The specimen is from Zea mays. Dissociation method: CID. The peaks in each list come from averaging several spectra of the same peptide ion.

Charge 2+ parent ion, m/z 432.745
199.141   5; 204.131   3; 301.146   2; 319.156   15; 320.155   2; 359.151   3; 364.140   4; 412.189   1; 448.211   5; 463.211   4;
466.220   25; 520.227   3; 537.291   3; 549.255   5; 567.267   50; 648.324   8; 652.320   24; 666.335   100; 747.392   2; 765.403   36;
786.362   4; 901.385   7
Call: VVVTFDGK (prob. 99%)
Modifications: none; Chemical formula: C40H65N9O12; Explained intensity: 86%; Backbone bonds with an ion: 6 of 7; From protein: Cyanate hydratase (CYN, B6TTW1); Position in protein: 138-145; Organism: Zea mays; Stretches of unproven order: G7-K8
Labelled peaks: 199.141 b2, 204.131 y2, 301.146 y3-H2O, 319.156 y3, 320.155 y3 iso1, 364.140 int. TFD, 448.211 y4-H2O, 463.211 int. VTFD, 466.220 y4, 549.255 y5-H2O, 567.267 y5, 648.324 y6-H2O, 666.335 y6, 747.392 y7-H2O, 765.403 y7